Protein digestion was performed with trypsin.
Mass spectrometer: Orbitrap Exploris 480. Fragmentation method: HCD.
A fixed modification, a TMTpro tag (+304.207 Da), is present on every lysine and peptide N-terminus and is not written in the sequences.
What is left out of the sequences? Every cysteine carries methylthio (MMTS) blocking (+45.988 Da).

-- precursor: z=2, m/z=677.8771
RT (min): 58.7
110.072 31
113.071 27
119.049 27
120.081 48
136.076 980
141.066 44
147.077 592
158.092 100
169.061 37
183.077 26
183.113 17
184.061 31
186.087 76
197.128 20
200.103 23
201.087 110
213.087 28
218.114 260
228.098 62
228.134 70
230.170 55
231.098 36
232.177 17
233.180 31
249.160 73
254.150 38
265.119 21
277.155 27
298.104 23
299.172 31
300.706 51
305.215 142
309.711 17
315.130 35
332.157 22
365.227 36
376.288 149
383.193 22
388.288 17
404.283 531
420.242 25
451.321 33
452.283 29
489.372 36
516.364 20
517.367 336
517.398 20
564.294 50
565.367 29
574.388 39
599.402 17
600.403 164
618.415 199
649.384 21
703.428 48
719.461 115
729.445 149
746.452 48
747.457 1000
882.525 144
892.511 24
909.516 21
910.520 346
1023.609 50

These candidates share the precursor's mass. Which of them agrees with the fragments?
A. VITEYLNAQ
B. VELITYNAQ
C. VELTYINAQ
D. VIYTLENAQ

The peptide is VITEYLNAQ (A). Tally of matched b and y ions: 9 for A, 5 for B, 7 for C and 6 for D.

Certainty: high
Peak identities: 136.076 Y immonium; 147.077 y1; 158.092 internal-NA-CO; 186.087 internal-NA; 200.103 y2-H2O; 201.087 y2-NH3; 213.087 internal-TE-H2O; 218.114 y2; 228.134 internal-LN; 231.098 internal-TE; 249.160 internal-YL-CO; 277.155 internal-YL; 299.172 internal-LNA; 305.215 cleaved tag; 315.130 y3-NH3; 332.157 y3; 376.288 a1; 404.283 b1; 489.372 a2; 517.367 b2; 600.403 b3-H2O; 618.415 b3; 719.461 a4; 729.445 b4-H2O; 747.457 b4; 882.525 a5; 892.511 b5-H2O; 910.520 b5; 1023.609 b6